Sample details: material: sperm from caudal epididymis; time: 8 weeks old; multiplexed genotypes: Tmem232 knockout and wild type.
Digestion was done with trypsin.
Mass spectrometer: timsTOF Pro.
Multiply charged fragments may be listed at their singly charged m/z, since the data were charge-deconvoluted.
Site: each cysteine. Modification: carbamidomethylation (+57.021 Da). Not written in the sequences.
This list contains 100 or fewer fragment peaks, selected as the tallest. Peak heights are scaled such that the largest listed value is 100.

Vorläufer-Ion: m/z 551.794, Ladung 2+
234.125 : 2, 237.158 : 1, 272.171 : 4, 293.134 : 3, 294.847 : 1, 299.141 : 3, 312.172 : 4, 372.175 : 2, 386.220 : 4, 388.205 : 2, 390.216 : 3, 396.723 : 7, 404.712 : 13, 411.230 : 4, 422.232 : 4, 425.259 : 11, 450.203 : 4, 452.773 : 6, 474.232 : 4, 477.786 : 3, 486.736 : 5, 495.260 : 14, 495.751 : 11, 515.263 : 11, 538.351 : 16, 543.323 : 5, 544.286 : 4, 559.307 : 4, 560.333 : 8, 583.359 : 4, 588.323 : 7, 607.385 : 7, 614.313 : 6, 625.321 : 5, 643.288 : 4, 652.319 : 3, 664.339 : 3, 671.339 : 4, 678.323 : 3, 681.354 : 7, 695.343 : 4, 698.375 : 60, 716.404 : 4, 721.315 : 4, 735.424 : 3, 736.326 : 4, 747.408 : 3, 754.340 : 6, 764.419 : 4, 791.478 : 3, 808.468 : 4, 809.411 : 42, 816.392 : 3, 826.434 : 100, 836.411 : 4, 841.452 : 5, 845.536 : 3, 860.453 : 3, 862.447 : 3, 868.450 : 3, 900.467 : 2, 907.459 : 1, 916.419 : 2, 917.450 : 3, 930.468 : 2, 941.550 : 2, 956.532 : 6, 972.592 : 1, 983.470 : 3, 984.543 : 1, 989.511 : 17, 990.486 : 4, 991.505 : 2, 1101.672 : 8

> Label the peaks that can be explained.
312.172 [y2 +HR], 425.259 [y3 +L], 538.351 [y4 +L], 698.375 [y5 +C], 826.434 [y6 +Q], 989.511 [y7 +Y], 495.260 [y7(2+)], 678.323 [b5], 681.354 [y5-NH3], 809.411 [y6-NH3], 486.736 [y7-NH3(2+)], 515.263 [int. QCLL]

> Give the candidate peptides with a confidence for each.
LYQCLLHR [very strong, 99%]